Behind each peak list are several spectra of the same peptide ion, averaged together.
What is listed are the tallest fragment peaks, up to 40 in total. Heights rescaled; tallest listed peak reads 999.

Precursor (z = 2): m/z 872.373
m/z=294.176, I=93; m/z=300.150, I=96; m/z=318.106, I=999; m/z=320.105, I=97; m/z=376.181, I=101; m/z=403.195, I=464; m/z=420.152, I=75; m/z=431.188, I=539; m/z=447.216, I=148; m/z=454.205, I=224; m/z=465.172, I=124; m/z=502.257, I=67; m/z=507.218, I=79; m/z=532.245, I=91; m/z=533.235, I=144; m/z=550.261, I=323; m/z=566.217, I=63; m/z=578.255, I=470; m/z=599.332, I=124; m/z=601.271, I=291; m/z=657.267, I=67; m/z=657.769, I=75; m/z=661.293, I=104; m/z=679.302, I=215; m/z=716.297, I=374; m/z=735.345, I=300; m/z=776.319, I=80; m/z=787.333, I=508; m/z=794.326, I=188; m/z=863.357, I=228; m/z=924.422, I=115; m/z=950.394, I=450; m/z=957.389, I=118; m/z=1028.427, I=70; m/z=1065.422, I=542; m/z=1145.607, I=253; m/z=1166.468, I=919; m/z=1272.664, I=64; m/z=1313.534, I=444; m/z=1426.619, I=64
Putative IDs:
* MADLFTDYADFC[Carbamidomethyl]FK | almost certain, 99%
Mods: carbamidomethylation on C12
Calculated monoisotopic mass: 1742.7320 Da
Backbone bonds with an ion: 10 of 13
Residues the ladder does not order: M1-D3, F13-K14
Fragment assignments: 294.176: y2; 454.205: y3; 601.271: y4; 716.297: y5; 787.333: y6; 950.394: y7; 1065.422: y8; 1166.468: y9; 1313.534: y10; 657.267: y10++; 1426.619: y11; 318.106: b3; 431.188: b4; 578.255: b5; 679.302: b6; 794.326: b7; 957.389: b8; 1028.427: b9; 661.293: b6-H2O; 776.319: b7-H2O; 403.195: a4; 550.261: a5; 863.357: parent-H2O++; 300.150: internal ADL; 376.181: internal DLF; 447.216: internal ADLF; 657.769: y10++ 13C

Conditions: Source organism: Zea mays. The experiment used CID for fragmentation.